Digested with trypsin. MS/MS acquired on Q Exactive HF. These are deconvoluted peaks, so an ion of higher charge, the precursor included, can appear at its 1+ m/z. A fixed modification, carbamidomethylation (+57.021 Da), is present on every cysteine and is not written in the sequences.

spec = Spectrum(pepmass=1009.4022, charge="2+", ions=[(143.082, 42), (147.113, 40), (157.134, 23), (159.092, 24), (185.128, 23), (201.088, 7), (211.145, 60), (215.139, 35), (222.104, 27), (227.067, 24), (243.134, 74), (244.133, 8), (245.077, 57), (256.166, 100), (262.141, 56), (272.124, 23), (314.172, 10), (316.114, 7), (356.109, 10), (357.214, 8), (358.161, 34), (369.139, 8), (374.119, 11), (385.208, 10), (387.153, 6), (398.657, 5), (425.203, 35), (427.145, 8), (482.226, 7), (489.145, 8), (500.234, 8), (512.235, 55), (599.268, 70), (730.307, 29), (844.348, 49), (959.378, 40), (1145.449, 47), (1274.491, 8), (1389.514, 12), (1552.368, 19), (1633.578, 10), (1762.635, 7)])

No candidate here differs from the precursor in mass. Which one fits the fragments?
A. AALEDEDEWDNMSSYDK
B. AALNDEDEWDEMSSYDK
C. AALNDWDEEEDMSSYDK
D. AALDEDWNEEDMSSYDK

Pick A, AALEDEDEWDNMSSYDK.

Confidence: 99%
What each peak is: 147.113 y1+, 262.141 y2+, 425.203 y3+, 512.235 y4+, 599.268 y5+, 730.307 y6+, 844.348 y7+, 959.378 y8+, 1145.449 y9+, 1274.491 y10+, 1389.514 y11+, 1633.578 y13+, 1762.635 y14+, 143.082 b2+, 256.166 b3+, 385.208 b4+, 500.234 b5+, 244.133 y2-H2O+, 482.226 b5-H2O+, 357.214 a4+, 157.134 int(AL-CO), 185.128 int(AL), 215.139 int(LE-CO), 227.067 int(ED-H2O), 243.134 int(LE), 245.077 int(ED), 314.172 int(ALE), 356.109 int(EDE-H2O), 358.161 int(LED), 374.119 int(EDE), 489.145 int(EDED), 159.092 W immonium